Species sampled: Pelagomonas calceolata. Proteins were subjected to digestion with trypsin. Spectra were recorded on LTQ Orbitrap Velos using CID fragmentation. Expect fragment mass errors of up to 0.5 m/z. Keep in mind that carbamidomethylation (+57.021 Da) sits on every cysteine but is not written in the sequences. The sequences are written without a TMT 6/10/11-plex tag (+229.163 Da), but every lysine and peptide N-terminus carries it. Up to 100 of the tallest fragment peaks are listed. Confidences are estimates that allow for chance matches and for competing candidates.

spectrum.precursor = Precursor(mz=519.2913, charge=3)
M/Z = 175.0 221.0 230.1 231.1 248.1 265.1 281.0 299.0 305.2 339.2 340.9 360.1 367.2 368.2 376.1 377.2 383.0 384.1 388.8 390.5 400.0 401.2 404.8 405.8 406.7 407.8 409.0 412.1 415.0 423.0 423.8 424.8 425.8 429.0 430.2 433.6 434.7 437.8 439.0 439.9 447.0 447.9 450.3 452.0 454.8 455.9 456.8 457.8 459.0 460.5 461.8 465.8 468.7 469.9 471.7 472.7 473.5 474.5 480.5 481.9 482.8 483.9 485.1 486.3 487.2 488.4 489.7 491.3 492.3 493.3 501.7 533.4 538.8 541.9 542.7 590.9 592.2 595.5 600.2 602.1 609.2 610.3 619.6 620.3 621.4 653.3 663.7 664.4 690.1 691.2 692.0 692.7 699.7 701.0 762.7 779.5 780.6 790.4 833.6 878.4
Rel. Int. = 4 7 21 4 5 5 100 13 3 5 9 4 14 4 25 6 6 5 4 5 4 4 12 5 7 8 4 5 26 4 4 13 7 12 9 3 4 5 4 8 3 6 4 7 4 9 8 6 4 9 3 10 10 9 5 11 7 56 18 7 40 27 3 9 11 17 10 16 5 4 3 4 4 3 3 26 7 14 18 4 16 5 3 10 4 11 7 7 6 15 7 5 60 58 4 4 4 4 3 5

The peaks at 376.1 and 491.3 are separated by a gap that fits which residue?
Delta = 115.2; match: aspartate (D) (residue mass 115.0).

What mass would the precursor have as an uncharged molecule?
By the relation M = (m/z − 1.00728) × 3, M is 1554.852 Da.

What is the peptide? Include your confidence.
HLENGREDK, 99%

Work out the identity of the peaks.
367.2 (b(1)) | 368.2 (b(1) 13C) | 376.1 (y(1)) | 377.2 (y(1) 13C) | 468.7 (b(6)++) | 474.5 (y(6)++) | 491.3 (y(2)) | 492.3 (y(2) 13C) | 590.9 (b(8)++) | 595.5 (y(8)++) | 609.2 (b(3)) | 610.3 (b(3) 13C) | 620.3 (y(3)) | 621.4 (y(3) 13C)

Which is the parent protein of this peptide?
Peptidase S54 rhomboid domain-containing protein (PECAL_4P20940, A0A8J2SV23), residues 91 to 99; number of other genes with the same peptide: 2.

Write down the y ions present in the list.
y1, y2, y3, y6 and y8.

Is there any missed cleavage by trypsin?
Missed after R6; count 1.

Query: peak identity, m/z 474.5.
m/z 474.5, ion y(6)++, the last 6 residues (NGREDK), charge 2+.